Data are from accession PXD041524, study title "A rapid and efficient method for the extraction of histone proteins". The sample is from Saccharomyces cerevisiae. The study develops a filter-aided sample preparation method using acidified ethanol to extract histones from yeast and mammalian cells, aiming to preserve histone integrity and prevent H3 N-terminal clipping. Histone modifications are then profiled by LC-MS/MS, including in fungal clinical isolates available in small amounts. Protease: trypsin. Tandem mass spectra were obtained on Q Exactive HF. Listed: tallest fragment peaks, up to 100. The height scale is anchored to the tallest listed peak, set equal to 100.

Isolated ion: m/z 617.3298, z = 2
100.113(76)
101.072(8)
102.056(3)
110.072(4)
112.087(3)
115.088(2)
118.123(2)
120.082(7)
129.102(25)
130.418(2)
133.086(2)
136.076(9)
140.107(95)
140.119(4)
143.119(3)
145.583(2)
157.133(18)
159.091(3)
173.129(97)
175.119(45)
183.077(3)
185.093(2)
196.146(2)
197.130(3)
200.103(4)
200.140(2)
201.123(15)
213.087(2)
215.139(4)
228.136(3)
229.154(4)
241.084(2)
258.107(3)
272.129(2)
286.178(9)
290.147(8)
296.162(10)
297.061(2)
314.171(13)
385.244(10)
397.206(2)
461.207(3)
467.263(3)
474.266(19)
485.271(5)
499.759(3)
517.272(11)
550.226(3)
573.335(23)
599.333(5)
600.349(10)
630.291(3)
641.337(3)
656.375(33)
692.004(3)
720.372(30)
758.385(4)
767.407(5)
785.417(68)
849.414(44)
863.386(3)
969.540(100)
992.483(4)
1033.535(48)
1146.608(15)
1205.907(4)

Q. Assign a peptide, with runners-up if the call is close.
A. TVK[Propionyl]EM[Oxidation]VK[Propionyl]DR
How sure: 90%

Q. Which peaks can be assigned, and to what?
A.
y1	175.119
y2	290.147
y3	474.266
y4	573.335
y5	720.372
y6	849.414
y7	1033.535
y7(2+)	517.272
b2	201.123
b3	385.244
y5-CH4SO	656.375
y6-CH4SO	785.417
y7-CH4SO	969.540
y7-CH4SO(2+)	485.271
a2	173.129
int(K[Propionyl]EM[Oxidation])	461.207
immonium E	102.056
immonium R-NH3	112.087